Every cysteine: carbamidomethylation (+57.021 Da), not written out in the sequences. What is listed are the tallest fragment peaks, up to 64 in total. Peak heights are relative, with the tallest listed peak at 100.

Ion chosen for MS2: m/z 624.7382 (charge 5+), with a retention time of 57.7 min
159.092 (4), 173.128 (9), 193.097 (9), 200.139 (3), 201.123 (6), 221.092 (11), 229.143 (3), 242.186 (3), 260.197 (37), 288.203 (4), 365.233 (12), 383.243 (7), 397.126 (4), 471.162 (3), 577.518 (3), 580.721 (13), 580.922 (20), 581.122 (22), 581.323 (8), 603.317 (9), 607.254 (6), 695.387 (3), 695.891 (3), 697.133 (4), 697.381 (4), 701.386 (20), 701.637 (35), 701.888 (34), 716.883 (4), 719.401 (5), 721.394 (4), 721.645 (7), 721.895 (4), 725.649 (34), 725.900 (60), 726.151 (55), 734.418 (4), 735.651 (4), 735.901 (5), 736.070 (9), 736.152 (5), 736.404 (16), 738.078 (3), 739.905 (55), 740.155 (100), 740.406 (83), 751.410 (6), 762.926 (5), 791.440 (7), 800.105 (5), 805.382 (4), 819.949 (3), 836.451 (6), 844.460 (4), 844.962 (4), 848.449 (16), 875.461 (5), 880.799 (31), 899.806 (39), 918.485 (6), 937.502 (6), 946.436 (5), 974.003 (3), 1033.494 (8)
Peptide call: YGPPLRTEYRLIVENLSSRVSWQDLK
Estimated probability: 0.60
Measured neutral mass: 3118.655 Da
Labelled peaks: imm. W (159.092) | a2 (193.097) | b2 (221.092) | y2-18 (242.186) | y2 (260.197) | y24^5+ (580.721) | y24^5+ M+1 (580.922) | y24^5+ M+2 (581.122) | y24^5+ M+3 (581.323) | y10^2+ (603.317) | y12^2+ (716.883) | b12-18^2+ (721.394) | b12-17^2+ (721.895) | y18^3+ (736.070) | y18^3+ M+1 (736.404) | b14^2+ (844.460) | b14^2+ M+1 (844.962) | y7 (875.461)

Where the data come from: Sample species: Drosophila melanogaster. Ovaries lysed in SDS, acetone precipitated, urea denatured, reduced, alkylated, trypsin digested; biotinylated peptides enriched on streptavidin beads and eluted with acetonitrile/TFA; label-free LC-MS/MS on Orbitrap Eclipse. Sample conditions: material: ovary; genotype: transgenic Zucchini-TurboID; treatment: bait: Zucchini-TurboID; extract: streptavidin-enriched biotinylated peptides. The protease used was trypsin. Spectra were acquired by HCD fragmentation; the instrument was Orbitrap Eclipse.